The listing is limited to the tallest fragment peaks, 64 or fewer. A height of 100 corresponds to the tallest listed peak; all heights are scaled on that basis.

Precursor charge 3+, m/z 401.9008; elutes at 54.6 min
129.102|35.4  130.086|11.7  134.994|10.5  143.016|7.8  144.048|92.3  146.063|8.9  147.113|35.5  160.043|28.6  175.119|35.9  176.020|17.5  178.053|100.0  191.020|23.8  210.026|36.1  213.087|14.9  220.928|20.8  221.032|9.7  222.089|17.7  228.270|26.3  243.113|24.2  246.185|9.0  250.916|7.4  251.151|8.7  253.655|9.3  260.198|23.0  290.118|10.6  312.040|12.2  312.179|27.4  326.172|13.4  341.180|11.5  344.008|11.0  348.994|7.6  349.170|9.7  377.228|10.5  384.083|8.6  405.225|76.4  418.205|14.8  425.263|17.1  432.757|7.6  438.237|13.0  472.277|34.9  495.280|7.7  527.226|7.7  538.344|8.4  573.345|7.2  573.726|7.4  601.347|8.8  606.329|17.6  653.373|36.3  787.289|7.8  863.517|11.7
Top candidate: KPDPIDLIHR
Estimated confidence: 99%
Formula: C54H90N16O15 | Monoisotopic mass: 1202.6772 Da | Intensity explained: 16%
Marked peaks: 653.37: y5, 175.12: y1, 312.18: y2, 425.26: y3, 438.24: b4, 863.52: y7, 341.18: b3, 538.34: y4

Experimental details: Organism: Temnothorax nylanderi. Haemolymph in ammonium bicarbonate, reduced (DTT), alkylated (iodoacetamide), LysC/trypsin digested, C18 StageTip; nanoLC 50 cm C18, 90 min gradient, Orbitrap Exploris 480 Top20 DDA with HCD. Digestion was done with trypsin. Frag. method: HCD.